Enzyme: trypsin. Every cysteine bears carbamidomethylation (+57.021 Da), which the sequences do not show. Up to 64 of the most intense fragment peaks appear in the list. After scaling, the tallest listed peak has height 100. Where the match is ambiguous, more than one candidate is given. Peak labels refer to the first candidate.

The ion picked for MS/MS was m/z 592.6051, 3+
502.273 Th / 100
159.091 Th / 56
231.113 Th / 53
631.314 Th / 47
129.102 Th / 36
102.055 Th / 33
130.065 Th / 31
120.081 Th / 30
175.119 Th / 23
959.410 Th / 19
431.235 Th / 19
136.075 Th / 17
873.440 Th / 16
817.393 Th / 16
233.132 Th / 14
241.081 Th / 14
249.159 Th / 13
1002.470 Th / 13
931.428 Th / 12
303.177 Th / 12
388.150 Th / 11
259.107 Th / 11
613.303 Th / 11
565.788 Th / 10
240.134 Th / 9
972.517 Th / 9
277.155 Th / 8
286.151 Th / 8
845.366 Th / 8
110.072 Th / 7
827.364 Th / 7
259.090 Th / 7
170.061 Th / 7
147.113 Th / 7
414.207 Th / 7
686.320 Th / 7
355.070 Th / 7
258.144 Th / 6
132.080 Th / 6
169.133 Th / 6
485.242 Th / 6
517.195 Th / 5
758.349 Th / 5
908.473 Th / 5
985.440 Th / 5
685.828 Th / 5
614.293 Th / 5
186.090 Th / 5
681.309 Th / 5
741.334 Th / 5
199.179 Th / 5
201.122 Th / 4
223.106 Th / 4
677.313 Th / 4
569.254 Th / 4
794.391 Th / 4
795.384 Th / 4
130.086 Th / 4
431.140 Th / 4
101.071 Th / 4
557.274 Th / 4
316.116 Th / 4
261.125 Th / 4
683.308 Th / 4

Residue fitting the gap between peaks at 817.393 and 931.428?
Here the gap is 114.035, a match for asparagine (N) with its residue mass of 114.043.

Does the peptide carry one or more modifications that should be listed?
Yes, the peptide is modified: cyclisation to pyroglutamate on the N-terminus.

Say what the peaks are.
Imm-Q 101.071 | Imm-E 102.055 | Imm-F 120.081 | Imm-W 159.091 | y1 175.119 | a2 231.113 | int(EK-H2O) 240.134 | int(EE-H2O) 241.081 | int(EK) 258.144 | int(EE) 259.090 | b2 259.107 | y2-NH3 286.151 | y2 303.177 | b3 388.150 | y3-NH3 414.207 | y3 431.235 | y4-NH3 485.242 | y4 502.273 | b4 517.195 | y9-NH3++ 557.274 | y9++ 565.788 | y5-H2O 613.303 | y5-NH3 614.293 | y5 631.314 | y11-H2O++ 685.828 | y11-NH3++ 686.320 | y6 817.393 | b7 845.366 | y7 931.428 | b8 959.410 | y8-NH3 985.440 | y8 1002.470

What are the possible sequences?
[Gln->pyro-Glu]-QFEEEKANWEAQQR (confidence 99%)

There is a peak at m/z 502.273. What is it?
That's y4 at m/z 502.273, in other words the last 4 residues (AQQR), charge 1+.

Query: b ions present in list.
b2, b3, b4, b7 and b8.